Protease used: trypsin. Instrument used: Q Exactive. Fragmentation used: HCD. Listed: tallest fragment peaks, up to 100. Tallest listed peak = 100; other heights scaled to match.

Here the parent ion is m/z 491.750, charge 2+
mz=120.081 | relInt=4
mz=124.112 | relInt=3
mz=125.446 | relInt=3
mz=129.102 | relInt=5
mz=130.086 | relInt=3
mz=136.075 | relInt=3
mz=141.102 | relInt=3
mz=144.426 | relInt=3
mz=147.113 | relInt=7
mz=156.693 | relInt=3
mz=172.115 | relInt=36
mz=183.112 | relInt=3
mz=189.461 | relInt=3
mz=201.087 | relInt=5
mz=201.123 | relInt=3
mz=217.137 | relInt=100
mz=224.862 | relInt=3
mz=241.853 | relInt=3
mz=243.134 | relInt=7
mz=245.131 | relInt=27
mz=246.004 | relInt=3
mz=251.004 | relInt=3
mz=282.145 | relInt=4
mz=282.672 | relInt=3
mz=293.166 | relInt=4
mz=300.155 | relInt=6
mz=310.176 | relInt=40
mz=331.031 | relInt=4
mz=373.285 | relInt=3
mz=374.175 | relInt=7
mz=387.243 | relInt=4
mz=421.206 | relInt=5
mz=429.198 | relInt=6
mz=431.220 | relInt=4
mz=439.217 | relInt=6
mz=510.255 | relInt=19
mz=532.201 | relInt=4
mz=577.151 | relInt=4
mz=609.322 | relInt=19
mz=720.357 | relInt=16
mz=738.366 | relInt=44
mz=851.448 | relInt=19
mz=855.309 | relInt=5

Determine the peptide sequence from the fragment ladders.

The neutral mass is 981.485 Da for the 2+ precursor at m/z 491.750.

y series from the C-terminal end, starting value H2O + H+ (19.018):
y1 147.113: +128.095 = K
y2 310.176: +163.063 = Y
y3 439.217: +129.041 = E
y4 510.255: +71.038 = A
y5 609.322: +99.067 = V
y6 738.366: +129.044 = E
y7 851.448: +113.082 = L/I
Subtract the last y ion from the whole peptide (MH+): 131.04 = M

b series, N-terminal residue first, counted from a proton (1.007):
b2 245.131: +244.124 = a gap consistent with F + P, or L/I + M
b3 374.175: +129.044 = E

The matched sequence, MLEVAEYK, has a theoretical mass of 981.484 Da. Caveat: nothing in these steps tells L from I.

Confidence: almost certain
Interpreted peaks: 147.113 [y1+ +K] | 310.176 [y2+ +Y] | 439.217 [y3+ +E] | 510.255 [y4+ +A] | 609.322 [y5+ +V] | 738.366 [y6+ +E] | 851.448 [y7+ +L] | 245.131 [b2+ +ML] | 374.175 [b3+ +E] | 129.102 [y1-H2O+] | 130.086 [y1-NH3+] | 421.206 [y3-H2O+] | 720.357 [y6-H2O+] | 217.137 [a2+] | 201.087 [int. AE] | 243.134 [int. LE] | 282.145 [int. EVA-H2O] | 300.155 [int. EVA] | 429.198 [int. EVAE] | 136.075 [Y immonium]